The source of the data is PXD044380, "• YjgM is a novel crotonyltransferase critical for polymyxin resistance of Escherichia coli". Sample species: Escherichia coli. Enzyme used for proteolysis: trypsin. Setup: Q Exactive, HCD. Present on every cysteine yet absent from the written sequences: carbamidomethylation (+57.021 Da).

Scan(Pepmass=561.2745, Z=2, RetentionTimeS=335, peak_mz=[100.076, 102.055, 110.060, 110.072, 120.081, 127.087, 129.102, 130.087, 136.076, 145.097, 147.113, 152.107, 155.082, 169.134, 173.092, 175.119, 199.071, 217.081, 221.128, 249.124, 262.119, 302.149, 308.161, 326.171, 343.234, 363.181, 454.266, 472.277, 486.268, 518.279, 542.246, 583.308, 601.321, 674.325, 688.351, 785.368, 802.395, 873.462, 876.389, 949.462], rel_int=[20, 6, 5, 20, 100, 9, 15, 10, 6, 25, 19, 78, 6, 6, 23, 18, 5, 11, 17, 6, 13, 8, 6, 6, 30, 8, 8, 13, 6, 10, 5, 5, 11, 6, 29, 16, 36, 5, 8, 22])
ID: ATFNSEEK[Crotonyl]K
Chance of being right: 0.90
Lower-ranked matches: none in contention
Calculated monoisotopic mass: 1120.5401 Da
Precursor error: -5.0 ppm
Intensity explained: 69%
Cleavages seen: 7 of 8
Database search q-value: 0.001
Source protein: 2-oxoglutarate dehydrogenase E1 component (sucA, P0AFG5)
Taxon: Escherichia coli
Peak assignments: [(102.055, "immonium E"), (120.081, "immonium F"), (129.102, "y1-18"), (130.087, "y1-17"), (145.097, "a2"), (147.113, "y1"), (155.082, "b2-18"), (173.092, "b2"), (199.071, "SE-18 internal"), (217.081, "SE internal"), (221.128, "TF-28 internal"), (249.124, "TF internal"), (262.119, "FN internal"), (302.149, "b3-18"), (308.161, "EK[Crotonyl]-18 internal"), (326.171, "EK[Crotonyl] internal"), (343.234, "y2"), (454.266, "y3-18"), (472.277, "y3"), (542.246, "SEEK[Crotonyl] internal"), (583.308, "y4-18"), (601.321, "y4"), (688.351, "y5"), (785.368, "y6-17"), (802.395, "y6"), (949.462, "y7")]